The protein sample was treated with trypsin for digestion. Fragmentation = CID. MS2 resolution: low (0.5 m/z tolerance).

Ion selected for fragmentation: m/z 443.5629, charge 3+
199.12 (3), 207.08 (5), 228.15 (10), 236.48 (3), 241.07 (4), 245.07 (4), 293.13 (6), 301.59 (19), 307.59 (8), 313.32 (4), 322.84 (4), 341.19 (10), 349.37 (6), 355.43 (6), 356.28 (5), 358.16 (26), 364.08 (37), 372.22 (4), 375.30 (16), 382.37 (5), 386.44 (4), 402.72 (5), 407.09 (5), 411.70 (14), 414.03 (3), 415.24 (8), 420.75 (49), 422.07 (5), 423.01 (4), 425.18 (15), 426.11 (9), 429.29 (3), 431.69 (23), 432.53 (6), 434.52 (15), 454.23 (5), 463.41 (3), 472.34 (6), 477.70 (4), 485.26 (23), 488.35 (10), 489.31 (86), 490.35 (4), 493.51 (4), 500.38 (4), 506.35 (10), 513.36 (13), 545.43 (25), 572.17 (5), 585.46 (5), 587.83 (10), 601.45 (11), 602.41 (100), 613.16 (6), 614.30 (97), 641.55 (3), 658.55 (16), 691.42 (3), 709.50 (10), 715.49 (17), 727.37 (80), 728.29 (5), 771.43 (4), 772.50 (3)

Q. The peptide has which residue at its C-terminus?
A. Lysine, i.e. K.

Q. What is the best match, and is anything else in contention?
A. HFAEELLNGYK(+8.01) (prob. 99%)

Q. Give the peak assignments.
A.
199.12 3 none
207.08 5 none
228.15 10 none
236.48 3 none
241.07 4 none
245.07 4 none
293.13 6 none
301.59 19 y5++
307.59 8 b5++
313.32 4 none
322.84 4 none
341.19 10 none
349.37 6 none
355.43 6 none
356.28 5 none
358.16 26 y6++ or y3-NH3+
364.08 37 b6++
372.22 4 none
375.30 16 y3+
382.37 5 none
386.44 4 none
402.72 5 none
407.09 5 none
411.70 14 none
414.03 3 none
415.24 8 none
420.75 49 b7++
422.07 5 none
423.01 4 none
425.18 15 none
426.11 9 none
429.29 3 none
431.69 23 none
432.53 6 none
434.52 15 none
454.23 5 none
463.41 3 none
472.34 6 none
477.70 4 none
485.26 23 b4+
488.35 10 none
489.31 86 y4+
490.35 4 y4+ isotope
493.51 4 none
500.38 4 none
506.35 10 b9++
513.36 13 none
545.43 25 none
572.17 5 none
585.46 5 none
587.83 10 none
601.45 11 none
602.41 100 y5+
613.16 6 none
614.30 97 b5+
641.55 3 none
658.55 16 none
691.42 3 none
709.50 10 none
715.49 17 y6+
727.37 80 b6+
728.29 5 b6+ isotope
771.43 4 none
772.50 3 none

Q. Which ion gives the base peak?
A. The ion y5+ accounts for m/z 602.41: the last 5 residues (LNGYK), charge 1+.

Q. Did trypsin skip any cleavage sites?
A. Missed sites: 0.

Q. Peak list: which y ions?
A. y3, y4, y5 and y6.

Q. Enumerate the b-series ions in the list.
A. b4, b5, b6, b7 and b9.